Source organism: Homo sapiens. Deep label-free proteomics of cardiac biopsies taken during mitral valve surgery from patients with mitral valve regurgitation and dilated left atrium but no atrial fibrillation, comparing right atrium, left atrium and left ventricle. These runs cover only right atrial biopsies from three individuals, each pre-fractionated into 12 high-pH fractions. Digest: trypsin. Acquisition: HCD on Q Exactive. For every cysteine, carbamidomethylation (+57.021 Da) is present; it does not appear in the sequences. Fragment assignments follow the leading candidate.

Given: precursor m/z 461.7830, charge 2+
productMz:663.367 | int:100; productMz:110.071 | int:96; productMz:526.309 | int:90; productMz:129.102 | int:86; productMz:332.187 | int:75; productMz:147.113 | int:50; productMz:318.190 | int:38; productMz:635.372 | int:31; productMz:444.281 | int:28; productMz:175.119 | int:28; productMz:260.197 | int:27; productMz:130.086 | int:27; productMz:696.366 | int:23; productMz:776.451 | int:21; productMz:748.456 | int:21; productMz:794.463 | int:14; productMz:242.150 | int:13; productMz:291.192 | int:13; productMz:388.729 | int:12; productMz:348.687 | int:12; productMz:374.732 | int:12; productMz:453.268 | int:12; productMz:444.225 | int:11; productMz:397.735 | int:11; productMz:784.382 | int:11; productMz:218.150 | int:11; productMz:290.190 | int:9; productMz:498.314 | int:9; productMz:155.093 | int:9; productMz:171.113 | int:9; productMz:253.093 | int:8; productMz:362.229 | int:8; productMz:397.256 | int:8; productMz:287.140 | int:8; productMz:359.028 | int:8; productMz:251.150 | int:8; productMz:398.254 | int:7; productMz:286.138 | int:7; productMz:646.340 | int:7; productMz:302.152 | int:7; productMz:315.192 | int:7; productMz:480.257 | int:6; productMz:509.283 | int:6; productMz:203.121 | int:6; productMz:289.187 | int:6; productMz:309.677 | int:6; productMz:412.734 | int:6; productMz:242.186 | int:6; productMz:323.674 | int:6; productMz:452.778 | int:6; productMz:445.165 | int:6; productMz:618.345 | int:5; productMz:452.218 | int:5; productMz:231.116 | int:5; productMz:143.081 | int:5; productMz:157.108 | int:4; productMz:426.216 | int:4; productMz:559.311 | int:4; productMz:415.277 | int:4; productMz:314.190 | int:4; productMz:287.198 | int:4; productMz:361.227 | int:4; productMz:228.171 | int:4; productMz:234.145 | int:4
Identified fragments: {"147.113": "y1", "260.197": "y2", "397.256": "y3", "398.254": "b3", "526.309": "b4", "663.367": "b5", "332.187": "b5²⁺", "776.451": "b6", "388.729": "b6²⁺", "129.102": "y1-H2O", "130.086": "y1-NH3", "242.186": "y2-H2O", "509.283": "b4-NH3", "646.340": "b5-NH3", "323.674": "b5-NH3²⁺", "498.314": "a4", "635.372": "a5", "748.456": "a6", "452.778": "p-H2O²⁺", "453.268": "p-NH3²⁺", "242.150": "QL internal", "251.150": "HL internal", "110.071": "imm. H"}
Best match: RQLQHLK
Assignment confidence: highly likely
Modifications: none
Precursor mass error: +0.7 ppm
Matched intensity: 65%
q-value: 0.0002
Neutral mass: 921.551 Da
Order not shown by the fragments: R1-L3